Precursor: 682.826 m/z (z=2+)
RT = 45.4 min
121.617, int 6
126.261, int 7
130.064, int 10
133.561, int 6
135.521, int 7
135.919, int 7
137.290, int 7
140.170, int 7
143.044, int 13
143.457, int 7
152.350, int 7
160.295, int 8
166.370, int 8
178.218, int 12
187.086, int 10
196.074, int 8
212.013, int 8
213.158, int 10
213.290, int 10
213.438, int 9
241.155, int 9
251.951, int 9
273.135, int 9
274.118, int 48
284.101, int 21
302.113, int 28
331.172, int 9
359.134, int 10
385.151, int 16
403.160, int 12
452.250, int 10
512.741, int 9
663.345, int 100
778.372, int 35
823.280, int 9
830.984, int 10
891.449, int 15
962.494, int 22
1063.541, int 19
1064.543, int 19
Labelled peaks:
y4 452.25
y6 663.35
y7 778.37
y8 891.45
y9 962.49
y10 1063.54
b2 302.11
b3 403.16
b2-H2O 284.10
b3-H2O 385.15
a2 274.12
y10 isotope 1064.54
Peptide: DWTALDPNFGTK
Probability: 99%
Competing matches: none found
Intensity explained: 59%
Cleavages seen: 6 of 11
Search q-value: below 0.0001
From protein: Candidate alpha glycosidase Glycoside hydrolase family 13 (Fjoh_1398, A5FK35)
Residues: 127-138
Residues the ladder does not order: D1-W2, P7-N8, F9-K12

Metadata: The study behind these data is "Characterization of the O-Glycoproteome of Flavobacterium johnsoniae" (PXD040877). The biological material was derived from Flavobacterium johnsoniae UW101. Sample details: strain: UW101; extract: SDS-PAGE gel bands, trypsin digest. The proteins were cleaved with trypsin. The peptides were measured on Orbitrap Fusion Lumos.